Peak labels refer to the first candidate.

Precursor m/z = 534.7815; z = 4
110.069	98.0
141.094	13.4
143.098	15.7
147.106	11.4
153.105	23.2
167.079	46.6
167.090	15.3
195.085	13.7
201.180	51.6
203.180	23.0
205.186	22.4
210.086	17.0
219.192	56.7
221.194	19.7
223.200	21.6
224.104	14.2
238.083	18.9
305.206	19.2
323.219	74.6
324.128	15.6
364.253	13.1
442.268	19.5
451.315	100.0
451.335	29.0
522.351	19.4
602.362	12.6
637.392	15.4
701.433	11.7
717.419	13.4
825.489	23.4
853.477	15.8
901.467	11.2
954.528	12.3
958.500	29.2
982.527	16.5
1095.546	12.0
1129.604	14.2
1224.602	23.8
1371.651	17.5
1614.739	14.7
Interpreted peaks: 451.315: y1 +K(+304.21), 522.351: y2 +A, 901.467: b6, 1095.546: b8 +GH, 1371.651: b10 +EF, 1614.739: b12 +QD, 324.128: internal-GHE, 110.069: imm. H
Likeliest peptide: (+304.21)-Q(-17.03)MPGSLGHEFQDAK(+304.21)
P(correct): 0.60
Runners-up: (+304.21)-QMPGSLGHEFQ(-17.03)DAK(+304.21) - 0.05; none of these - 0.35
Too few site-determining ions to place the modification firmly.
Neutral mass: 2135.097 Da

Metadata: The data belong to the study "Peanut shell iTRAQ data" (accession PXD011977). Material from Arachis hypogaea was analysed. Recorded for this sample: run type: fraction series; material: shell; extract: high-pH reversed-phase peptide fraction; itraq channels: mixed treatment conditions. Proteolysis: trypsin. Instrument = TripleTOF 5600.